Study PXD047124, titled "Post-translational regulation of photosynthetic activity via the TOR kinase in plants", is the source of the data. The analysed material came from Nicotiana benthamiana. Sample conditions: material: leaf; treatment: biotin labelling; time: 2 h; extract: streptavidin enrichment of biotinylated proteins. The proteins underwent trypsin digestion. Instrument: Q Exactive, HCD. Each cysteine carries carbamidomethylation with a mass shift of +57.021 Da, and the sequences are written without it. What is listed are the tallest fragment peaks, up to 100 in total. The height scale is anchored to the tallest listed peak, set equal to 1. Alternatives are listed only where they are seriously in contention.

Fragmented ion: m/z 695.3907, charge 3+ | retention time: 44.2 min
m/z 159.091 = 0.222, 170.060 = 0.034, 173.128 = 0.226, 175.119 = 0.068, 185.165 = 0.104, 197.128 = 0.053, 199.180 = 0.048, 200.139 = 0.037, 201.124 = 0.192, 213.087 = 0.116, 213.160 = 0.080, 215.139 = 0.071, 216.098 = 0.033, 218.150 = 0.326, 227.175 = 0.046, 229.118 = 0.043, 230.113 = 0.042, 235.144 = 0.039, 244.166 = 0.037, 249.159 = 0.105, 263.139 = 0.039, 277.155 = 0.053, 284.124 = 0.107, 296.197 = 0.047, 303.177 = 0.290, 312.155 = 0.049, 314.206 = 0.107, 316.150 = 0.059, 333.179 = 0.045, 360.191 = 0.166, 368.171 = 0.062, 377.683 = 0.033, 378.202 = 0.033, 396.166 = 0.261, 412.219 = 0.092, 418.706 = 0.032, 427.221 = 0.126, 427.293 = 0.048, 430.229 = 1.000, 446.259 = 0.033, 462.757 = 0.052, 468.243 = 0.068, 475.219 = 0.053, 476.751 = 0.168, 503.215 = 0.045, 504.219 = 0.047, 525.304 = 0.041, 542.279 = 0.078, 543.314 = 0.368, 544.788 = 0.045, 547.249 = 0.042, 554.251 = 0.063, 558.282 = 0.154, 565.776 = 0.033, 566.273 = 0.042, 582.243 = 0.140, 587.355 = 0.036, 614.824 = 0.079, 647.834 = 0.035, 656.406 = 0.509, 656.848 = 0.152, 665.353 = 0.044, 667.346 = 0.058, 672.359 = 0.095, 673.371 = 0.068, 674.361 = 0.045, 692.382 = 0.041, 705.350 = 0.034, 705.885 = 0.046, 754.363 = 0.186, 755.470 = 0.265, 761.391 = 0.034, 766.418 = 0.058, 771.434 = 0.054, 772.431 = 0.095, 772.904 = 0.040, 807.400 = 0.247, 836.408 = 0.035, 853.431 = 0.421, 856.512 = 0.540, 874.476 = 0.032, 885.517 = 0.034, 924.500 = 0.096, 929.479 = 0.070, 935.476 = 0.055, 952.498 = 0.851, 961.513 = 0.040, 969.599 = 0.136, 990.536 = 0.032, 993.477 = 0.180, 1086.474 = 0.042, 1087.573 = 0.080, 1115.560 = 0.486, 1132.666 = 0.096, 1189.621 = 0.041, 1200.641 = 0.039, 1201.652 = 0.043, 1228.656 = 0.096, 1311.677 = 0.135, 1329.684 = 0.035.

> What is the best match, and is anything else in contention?
WAQRPDVVYLTVLLPDAK
Match confidence: almost certain, 99%

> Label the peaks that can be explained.
ion	m/z
y_4	430.23
b_8	952.50
y_8	856.51
y_6	656.41
b_9	1115.56
b_7	853.43
y_5	543.31
y_2	218.15
y_7	755.47
imm(W)	159.09
y_2-17	201.12
b_6	754.36
b_8^2	476.75
int. YLT-18	360.19
b_9^2	558.28
b_11-17^2	656.85
y_9	969.60
b_11-18	1311.68
b_7^2	427.22
int. PD	213.09
int. PDA	284.12
int. LTV	314.21
int. YL-28	249.16
int. VL-28	185.17
b_10	1228.66
a_8	924.50
y_10	1132.67
y_4-18	412.22
a_9	1087.57
int. VL	213.16
b_10^2	614.82
b_4	542.28
int. LT	215.14
b_8-17^2	468.24
b_3-18	368.17
y_3-17	316.15
b_8-17	935.48
b_13^2	771.43
int. LT-18	197.13
int. YL	277.16
int. PDV	312.16
int. LL-28	199.18
int. LTVL	427.29
int. LTV-18	296.20
int. LL	227.18
b_12-18^2	705.89
y_3	333.18
b_11^2	665.35
y_5-18	525.30
int. VY	263.14
int. VY-28	235.14
y_2-18	200.14
b_7-17	836.41
b_11	1329.68
int. YLT	378.20
b_6^2	377.68
b_7-17^2	418.71

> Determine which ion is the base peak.
The ion observed at m/z 430.229 is y_4. It represents the last 4 residues (PDAK), charge 1+.

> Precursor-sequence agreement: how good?
Computed m/z 695.3895, giving +1.8 ppm error.

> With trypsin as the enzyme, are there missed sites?
No missed cleavages.

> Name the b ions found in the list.
b4, b6, b7, b8, b9, b10, b11 and b13.